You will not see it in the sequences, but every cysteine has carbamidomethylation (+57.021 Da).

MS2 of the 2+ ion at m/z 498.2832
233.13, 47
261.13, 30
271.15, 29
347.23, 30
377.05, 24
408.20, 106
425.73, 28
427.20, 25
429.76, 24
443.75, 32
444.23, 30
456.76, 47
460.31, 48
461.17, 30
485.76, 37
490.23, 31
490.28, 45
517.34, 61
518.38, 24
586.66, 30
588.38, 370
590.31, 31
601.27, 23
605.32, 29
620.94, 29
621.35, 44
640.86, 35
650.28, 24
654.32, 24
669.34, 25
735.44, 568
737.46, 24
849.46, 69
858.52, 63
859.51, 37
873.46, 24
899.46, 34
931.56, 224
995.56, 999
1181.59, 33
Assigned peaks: precursor (995.56), y6 (735.44), y5 (588.38), b3 (408.20), b7 (849.46), y4 (517.34), y3 (460.31), a2 (233.13), y2 (347.23), b2 (261.13)
Candidates, best first: {"M[Oxidation]IFAGIK[Lactyl]K": "moderate"}

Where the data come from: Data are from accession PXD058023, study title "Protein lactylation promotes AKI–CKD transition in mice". Species of origin: Mus musculus. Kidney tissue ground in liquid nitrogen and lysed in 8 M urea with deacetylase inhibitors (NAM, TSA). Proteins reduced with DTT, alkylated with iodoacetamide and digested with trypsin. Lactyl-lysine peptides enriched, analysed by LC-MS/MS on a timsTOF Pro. Sample conditions: material: kidney. Digestion protease: trypsin. Instrument of acquisition: timsTOF Pro. Where isotope peaks gave a fragment's charge, it was converted to its singly charged m/z.